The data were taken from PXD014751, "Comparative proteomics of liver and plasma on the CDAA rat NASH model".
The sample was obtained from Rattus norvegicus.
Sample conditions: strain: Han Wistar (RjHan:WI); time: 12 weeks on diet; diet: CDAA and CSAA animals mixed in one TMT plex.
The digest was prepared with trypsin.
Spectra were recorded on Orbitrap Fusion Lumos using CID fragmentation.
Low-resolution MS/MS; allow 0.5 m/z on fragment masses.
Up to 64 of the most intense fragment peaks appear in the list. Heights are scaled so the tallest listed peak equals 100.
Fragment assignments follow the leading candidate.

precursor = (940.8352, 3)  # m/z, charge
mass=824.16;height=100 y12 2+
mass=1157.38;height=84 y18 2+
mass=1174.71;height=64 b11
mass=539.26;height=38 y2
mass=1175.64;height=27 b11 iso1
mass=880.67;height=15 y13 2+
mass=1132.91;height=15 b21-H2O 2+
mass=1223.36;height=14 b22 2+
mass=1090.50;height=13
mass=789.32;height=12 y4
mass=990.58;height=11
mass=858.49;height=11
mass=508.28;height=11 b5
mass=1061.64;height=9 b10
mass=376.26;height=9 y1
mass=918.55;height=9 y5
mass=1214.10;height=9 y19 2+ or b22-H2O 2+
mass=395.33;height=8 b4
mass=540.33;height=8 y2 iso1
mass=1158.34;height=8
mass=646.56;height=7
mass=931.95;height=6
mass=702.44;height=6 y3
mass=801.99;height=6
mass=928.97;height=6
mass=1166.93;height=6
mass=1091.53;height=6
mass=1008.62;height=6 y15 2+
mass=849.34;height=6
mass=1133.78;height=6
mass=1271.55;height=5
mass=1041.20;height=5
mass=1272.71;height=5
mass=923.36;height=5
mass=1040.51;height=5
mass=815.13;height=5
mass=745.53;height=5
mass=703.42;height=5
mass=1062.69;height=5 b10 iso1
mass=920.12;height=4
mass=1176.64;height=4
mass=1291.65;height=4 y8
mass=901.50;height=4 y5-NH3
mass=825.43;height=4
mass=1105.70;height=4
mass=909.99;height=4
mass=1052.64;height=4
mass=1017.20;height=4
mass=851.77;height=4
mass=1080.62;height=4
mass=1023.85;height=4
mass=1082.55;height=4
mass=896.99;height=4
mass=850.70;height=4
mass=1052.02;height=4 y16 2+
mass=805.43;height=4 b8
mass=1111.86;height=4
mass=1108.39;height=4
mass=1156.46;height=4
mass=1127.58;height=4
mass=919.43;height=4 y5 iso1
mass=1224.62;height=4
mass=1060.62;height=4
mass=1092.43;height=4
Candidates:
#1 (+42.01)-AAPLLPLSQQIPSGNPLYESYYK(+229.16) (secure)
Formula: C129[13C]4H203N28[15N]O38
Calculated mass: 2819.4948 Da
Precursor error: -3.9 ppm
Intensity explained: 69%
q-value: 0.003
From protein: Epidermal growth factor receptor substrate 15-like 1 (Eps15l1, A0A8I6A726)
Precursor neutral mass: 2819.484 Da
Residues whose order the peaks leave open: A1-L4, P6-L7, P12-N15, P16-Y18